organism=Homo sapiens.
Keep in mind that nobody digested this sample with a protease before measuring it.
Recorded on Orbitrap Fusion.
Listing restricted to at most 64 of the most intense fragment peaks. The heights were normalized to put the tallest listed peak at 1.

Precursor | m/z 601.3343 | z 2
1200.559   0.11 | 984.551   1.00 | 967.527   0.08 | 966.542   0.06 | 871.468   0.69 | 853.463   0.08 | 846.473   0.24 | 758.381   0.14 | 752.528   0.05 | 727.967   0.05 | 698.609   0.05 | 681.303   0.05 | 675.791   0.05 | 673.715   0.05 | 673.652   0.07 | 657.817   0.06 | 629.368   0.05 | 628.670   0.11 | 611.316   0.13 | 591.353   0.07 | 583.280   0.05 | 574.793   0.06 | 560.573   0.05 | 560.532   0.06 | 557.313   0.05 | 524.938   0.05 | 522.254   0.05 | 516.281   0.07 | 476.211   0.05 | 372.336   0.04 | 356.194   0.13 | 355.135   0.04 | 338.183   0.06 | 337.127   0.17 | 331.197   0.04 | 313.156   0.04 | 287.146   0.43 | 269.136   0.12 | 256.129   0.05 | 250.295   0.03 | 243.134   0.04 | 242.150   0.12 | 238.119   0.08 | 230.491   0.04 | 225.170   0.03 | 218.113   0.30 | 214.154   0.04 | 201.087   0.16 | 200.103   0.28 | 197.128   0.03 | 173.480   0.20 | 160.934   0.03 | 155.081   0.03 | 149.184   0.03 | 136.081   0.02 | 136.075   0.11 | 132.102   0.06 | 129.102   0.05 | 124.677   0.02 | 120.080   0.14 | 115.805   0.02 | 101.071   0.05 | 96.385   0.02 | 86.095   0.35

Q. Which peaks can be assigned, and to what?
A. y2 +QA = 218.11, y3 +I = 331.20, y5 +FL = 591.35, y8 +PGT = 846.47, b2 +QL = 242.15, b3 +N = 356.19, b6 +PGT = 611.32, b7 +F = 758.38, b8 +L = 871.47, b9 +I = 984.55, y2-18 = 200.10, y2-17 = 201.09, b3-18 = 338.18, b8-18 = 853.46, b9-18 = 966.54, b9-17 = 967.53, a1 = 101.07, a2 = 214.15, int PG = 155.08, int PGT-18 = 238.12, int PGT = 256.13, int PGTFL = 516.28, int PGTFLI = 629.37, Imm-L/I = 86.10, Imm-F = 120.08

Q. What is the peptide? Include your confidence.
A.
  QLNPGTFLIQA (prob. 99%)

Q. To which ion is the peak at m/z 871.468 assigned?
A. m/z 871.468 is assigned as b8, that is, the first 8 residues (QLNPGTFL), charge 1+.

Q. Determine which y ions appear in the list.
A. y2, y3, y5 and y8.

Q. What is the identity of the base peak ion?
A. The signal at m/z 984.551 is annotated b9: the first 9 residues (QLNPGTFLI), charge 1+.